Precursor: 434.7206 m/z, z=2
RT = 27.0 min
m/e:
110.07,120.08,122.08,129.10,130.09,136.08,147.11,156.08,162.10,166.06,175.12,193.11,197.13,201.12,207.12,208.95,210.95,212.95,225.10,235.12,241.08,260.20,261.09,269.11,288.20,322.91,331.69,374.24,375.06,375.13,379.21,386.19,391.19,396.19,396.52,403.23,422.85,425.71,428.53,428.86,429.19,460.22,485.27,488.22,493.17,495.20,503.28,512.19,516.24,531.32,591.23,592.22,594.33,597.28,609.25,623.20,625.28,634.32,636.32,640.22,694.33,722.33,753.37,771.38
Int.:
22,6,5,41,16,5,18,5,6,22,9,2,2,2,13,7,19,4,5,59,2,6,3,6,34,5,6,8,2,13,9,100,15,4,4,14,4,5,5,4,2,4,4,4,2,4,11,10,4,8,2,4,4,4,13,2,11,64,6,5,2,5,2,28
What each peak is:
y1 +K	147.11
y2 +L	260.20
y3 +N	374.24
y4 +E	503.28
y5 +M	634.32
y6 +H	771.38
y6^2+	386.19
b2 +PH	235.12
b4 +ME	495.20
b5 +N	609.25
b6 +L	722.33
y1-H2O	129.10
y1-NH3	130.09
y4-H2O	485.27
y6-H2O	753.37
b5-H2O	591.23
b5-NH3	592.22
a2	207.12
a6	694.33
parent-H2O^2+	425.71
internal ME	261.09
internal HM	269.11
internal MEN	375.13
internal MENL	488.22
internal HMEN	512.19
imm H	110.07
Putative peptide: PHMENLK, very strong, 99%
Mods: none; Molecular formula: C37H61N11O11S; Cleavages seen: 6 of 6; From protein: Kinetochore-associated protein NSL1 homolog (NSL1, Q96IY1); Protein's organism: Homo sapiens; Residues whose order the peaks leave open: none

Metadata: The sample was prepared from Homo sapiens. MS/MS fragmentation: HCD.